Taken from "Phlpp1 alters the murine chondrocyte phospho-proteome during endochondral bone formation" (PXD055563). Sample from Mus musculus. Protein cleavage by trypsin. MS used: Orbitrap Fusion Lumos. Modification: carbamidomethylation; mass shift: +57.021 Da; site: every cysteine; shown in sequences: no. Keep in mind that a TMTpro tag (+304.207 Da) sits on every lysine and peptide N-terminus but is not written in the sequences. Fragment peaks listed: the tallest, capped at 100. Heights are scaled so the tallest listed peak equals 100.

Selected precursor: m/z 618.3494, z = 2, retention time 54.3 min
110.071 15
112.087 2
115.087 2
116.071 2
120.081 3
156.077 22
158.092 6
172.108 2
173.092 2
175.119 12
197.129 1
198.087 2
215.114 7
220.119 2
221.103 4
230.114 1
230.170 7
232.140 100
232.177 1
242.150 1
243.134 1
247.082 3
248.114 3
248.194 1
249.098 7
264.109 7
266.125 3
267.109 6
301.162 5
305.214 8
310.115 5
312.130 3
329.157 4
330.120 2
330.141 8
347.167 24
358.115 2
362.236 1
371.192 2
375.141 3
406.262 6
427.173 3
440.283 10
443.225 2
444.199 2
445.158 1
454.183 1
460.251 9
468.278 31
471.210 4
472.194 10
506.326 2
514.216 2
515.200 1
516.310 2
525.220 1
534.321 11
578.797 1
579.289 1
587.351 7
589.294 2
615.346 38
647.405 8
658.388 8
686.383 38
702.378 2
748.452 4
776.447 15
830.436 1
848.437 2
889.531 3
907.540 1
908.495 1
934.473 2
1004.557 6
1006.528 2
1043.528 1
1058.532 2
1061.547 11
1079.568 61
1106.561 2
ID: TQLEIN(deam)GR (99%)
Formula: C46[13C]7H91N13[15N]2O18; Error: +0.0 ppm; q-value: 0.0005; Order not shown by the fragments: none
Matched peaks: y1 at 175.12, y2 at 232.14, y3 at 347.17, y4 at 460.25, y5 at 589.29, y6 at 702.38, y7 at 830.44, b1 at 406.26, b2 at 534.32, b3 at 647.41, b4 at 776.45, b5 at 889.53, b6 at 1004.56, y1-NH3 at 158.09, y2-NH3 at 215.11, y3-H2O at 329.16, y3-NH3 at 330.14, y4-NH3 at 443.23, b2-H2O at 516.31, a2 at 506.33, a4 at 748.45, int. QLE at 371.19, immonium R-NH3 at 112.09, intact tag at 305.21